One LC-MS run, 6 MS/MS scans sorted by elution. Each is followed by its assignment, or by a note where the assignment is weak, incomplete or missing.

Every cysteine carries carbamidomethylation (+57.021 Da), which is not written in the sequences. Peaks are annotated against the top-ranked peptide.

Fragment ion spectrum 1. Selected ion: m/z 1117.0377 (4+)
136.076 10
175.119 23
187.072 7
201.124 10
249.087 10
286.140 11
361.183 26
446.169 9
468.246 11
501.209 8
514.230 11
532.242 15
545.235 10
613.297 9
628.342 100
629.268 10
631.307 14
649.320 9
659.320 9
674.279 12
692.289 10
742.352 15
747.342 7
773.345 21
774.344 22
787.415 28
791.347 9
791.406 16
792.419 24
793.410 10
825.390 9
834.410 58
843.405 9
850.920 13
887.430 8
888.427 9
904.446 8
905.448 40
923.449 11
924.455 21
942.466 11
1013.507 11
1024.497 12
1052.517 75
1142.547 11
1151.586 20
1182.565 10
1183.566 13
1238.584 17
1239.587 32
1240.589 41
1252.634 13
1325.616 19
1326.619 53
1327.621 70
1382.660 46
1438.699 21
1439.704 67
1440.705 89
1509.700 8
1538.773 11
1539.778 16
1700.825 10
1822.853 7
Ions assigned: [(175.119, "y1"), (361.183, "y3"), (628.342, "y6"), (791.406, "y7"), (1238.584, "y12"), (1325.616, "y13"), (1240.589, "y33^3"), (136.076, "immonium Y"), (1239.587, "y12 13C"), (1326.619, "y13 13C"), (1327.621, "y13 13C2")]
Proposed peptide: IHETTYNSIMKCDIDIRKDLYANNVMSGGTTMYPGIADR at M+1
Estimated probability: 0.55

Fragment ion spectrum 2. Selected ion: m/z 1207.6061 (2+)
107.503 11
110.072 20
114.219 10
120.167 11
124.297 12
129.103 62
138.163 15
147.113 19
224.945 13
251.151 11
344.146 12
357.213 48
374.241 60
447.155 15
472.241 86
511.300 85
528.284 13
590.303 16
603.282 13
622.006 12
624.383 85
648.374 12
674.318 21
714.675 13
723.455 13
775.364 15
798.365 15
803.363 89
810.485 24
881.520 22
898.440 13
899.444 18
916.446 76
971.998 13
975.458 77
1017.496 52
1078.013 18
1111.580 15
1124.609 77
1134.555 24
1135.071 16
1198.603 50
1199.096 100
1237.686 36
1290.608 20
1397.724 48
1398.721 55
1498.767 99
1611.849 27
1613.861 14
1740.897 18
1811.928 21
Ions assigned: [(147.113, "y1"), (374.241, "y3"), (511.300, "y4"), (624.383, "y5"), (723.455, "y6"), (810.485, "y7"), (881.520, "y8"), (1124.609, "y10"), (1237.686, "y11"), (1397.724, "y12"), (1498.767, "y13"), (1611.849, "y14"), (1740.897, "y15"), (1811.928, "y16"), (971.998, "y17^2"), (357.213, "b3"), (472.241, "b4"), (603.282, "b5"), (674.318, "b6"), (803.363, "b7"), (916.446, "b8"), (1017.496, "b9"), (1290.608, "b11"), (1078.013, "b19^2"), (1134.555, "b20^2"), (129.103, "y1-H2O"), (898.440, "b8-H2O"), (775.364, "a7"), (1198.603, "precursor-H2O^2"), (1199.096, "precursor-NH3^2"), (251.151, "internal-LH"), (344.146, "internal-VED"), (447.155, "internal-EDMA"), (110.072, "immonium H"), (1398.721, "y12 13C")]
Proposed peptide: KVEDMAELTCLNEASVLHNLK
Estimated probability: 0.99
Calculated mass: 2413.1981 Da | Stretches of unproven order: K1-E3, N12-E13

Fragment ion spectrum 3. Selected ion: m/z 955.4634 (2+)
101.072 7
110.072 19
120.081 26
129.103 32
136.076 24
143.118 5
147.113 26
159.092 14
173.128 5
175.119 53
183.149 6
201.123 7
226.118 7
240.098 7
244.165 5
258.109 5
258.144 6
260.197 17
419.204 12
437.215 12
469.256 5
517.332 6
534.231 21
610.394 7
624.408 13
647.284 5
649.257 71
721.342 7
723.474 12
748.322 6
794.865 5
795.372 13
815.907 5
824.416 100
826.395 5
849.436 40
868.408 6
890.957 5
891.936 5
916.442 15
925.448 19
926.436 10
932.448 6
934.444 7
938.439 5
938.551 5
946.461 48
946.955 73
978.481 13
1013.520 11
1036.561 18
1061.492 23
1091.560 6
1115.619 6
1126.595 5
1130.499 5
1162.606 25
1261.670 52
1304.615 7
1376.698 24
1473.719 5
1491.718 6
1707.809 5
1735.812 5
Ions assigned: [(175.119, "y1"), (469.256, "y3"), (849.436, "y7"), (978.481, "y8"), (1091.560, "y9"), (1162.606, "y10"), (1261.670, "y11"), (1376.698, "y12"), (1491.718, "y13"), (824.416, "y14^2"), (419.204, "b3"), (534.231, "b4"), (649.257, "b5"), (748.322, "b6"), (932.448, "b8"), (1061.492, "b9"), (1304.615, "b12"), (721.342, "b13^2"), (1735.812, "b15"), (868.408, "b15^2"), (1473.719, "y13-H2O"), (815.907, "y14-NH3^2"), (1707.809, "a15"), (946.461, "precursor-H2O^2"), (946.955, "precursor-NH3^2"), (110.072, "immonium H"), (120.081, "immonium F")]
Proposed peptide: FDRDDVALEGVSHFFR
Estimated probability: 0.99
Calculated mass: 1908.9119 Da | Organism: Homo sapiens | Stretches of unproven order: F1-D2, G10-S12

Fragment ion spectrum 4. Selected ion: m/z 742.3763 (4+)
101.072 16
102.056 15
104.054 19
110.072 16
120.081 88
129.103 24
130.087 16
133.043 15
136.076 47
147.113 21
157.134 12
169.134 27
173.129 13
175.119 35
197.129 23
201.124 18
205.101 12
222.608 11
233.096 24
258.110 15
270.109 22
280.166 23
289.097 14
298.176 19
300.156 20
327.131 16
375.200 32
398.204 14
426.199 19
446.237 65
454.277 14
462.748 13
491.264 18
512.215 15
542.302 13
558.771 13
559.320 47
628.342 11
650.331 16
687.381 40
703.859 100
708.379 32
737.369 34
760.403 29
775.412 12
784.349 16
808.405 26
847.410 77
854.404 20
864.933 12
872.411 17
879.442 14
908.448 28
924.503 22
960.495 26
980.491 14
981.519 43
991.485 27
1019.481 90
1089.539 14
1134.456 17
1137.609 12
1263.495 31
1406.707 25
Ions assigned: [(147.113, "y1"), (454.277, "y4"), (924.503, "y8"), (462.748, "y8^2"), (981.519, "y9"), (491.264, "y9^2"), (1137.609, "y11"), (1406.707, "y14"), (703.859, "y14^2"), (760.403, "y15^2"), (872.411, "b8"), (1019.481, "b9"), (558.771, "b10^2"), (129.103, "y1-H2O"), (130.087, "y1-NH3"), (854.404, "b8-H2O"), (102.056, "a1"), (991.485, "a9"), (270.109, "internal-PGD"), (280.166, "internal-PVT-H2O"), (298.176, "internal-PVT"), (327.131, "internal-PGDG"), (426.199, "internal-PGDGV"), (542.302, "internal-PVTML"), (104.054, "immonium M"), (110.072, "immonium H"), (120.081, "immonium F")]
Proposed peptide: EDVRVEGSFPVTMLPGDGVGPELMHAVK
Estimated probability: 0.90
Calculated mass: 2965.4678 Da | Organism: Homo sapiens | Stretches of unproven order: E1-S8, V11-M13, P15-D17, G18-V19, P21-M24, H25-V27

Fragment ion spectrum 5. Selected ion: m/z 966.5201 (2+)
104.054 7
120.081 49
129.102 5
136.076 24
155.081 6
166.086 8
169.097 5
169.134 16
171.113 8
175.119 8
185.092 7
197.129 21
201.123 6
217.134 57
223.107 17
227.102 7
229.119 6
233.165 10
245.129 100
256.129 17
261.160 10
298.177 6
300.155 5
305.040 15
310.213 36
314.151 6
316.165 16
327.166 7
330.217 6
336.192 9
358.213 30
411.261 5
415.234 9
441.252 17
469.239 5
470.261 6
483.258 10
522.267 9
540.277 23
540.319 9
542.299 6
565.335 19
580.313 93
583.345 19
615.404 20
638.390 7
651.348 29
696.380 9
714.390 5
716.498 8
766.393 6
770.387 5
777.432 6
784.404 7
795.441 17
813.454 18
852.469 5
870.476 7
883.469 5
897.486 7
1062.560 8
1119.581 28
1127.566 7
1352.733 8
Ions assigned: [(166.086, "y1"), (223.107, "y2"), (336.192, "y3"), (483.258, "y4"), (580.313, "y5"), (651.348, "y6"), (1062.560, "y11"), (1119.581, "y12"), (470.261, "b5"), (583.345, "b6"), (714.390, "b7"), (813.454, "b8"), (870.476, "b9"), (1352.733, "b15"), (155.081, "b2-H2O"), (256.129, "b3-H2O"), (565.335, "b6-H2O"), (696.380, "b7-H2O"), (795.441, "b8-H2O"), (852.469, "b9-H2O"), (169.097, "internal-AP"), (169.134, "internal-PV-CO"), (171.113, "internal-VA"), (197.129, "internal-PV"), (217.134, "internal-PF-CO"), (233.165, "internal-FI-CO"), (245.129, "internal-PF"), (261.160, "internal-FI"), (298.177, "internal-TPV"), (300.155, "internal-TTP"), (310.213, "internal-PVI"), (316.165, "internal-APF"), (358.213, "internal-PFI"), (411.261, "internal-TPVI"), (415.234, "internal-VAPF"), (441.252, "internal-PVIM"), (540.319, "internal-PVIMV"), (104.054, "immonium M"), (120.081, "immonium F")]
Proposed peptide: ATTPVIMVGPGTGVAPFIGF
Estimated probability: 0.99
Calculated mass: 1931.0227 Da | Organism: Homo sapiens | Stretches of unproven order: A1-V5, P10-V14

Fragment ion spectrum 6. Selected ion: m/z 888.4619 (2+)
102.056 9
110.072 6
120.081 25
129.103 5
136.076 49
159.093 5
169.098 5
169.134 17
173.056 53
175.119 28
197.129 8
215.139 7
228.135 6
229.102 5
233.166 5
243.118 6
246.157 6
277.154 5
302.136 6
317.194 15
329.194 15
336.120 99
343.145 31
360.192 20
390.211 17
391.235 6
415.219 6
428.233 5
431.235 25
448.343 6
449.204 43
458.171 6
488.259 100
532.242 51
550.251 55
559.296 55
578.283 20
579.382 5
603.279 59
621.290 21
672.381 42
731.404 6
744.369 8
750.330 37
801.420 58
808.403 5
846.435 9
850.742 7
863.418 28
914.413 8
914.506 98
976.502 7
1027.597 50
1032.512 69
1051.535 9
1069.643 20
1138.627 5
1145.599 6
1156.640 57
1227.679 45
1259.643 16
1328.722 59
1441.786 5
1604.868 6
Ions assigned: [(175.119, "y1"), (246.157, "y2"), (317.194, "y3"), (431.235, "y4"), (488.259, "y5"), (559.296, "y6"), (672.381, "y7"), (801.420, "y8"), (914.506, "y9"), (1027.597, "y10"), (1156.640, "y11"), (1227.679, "y12"), (1328.722, "y13"), (1604.868, "y15"), (1138.627, "y11-H2O"), (197.129, "internal-LT-H2O"), (215.139, "internal-LT"), (277.154, "internal-YL"), (302.136, "internal-TAE"), (415.219, "internal-LTAE"), (102.056, "immonium E"), (136.076, "immonium Y")]
Proposed peptide: [+42.0106]-EYLTAEILELAGNAAR
Estimated probability: 0.99
Calculated mass: 1774.9101 Da | Stretches of unproven order: Y2-L3

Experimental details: The specimen is from Homo sapiens. Experimental condition: material: kidney tissue; method: LC-MS/MS, Q Exactive HF. For these spectra the fragmentation method was HCD.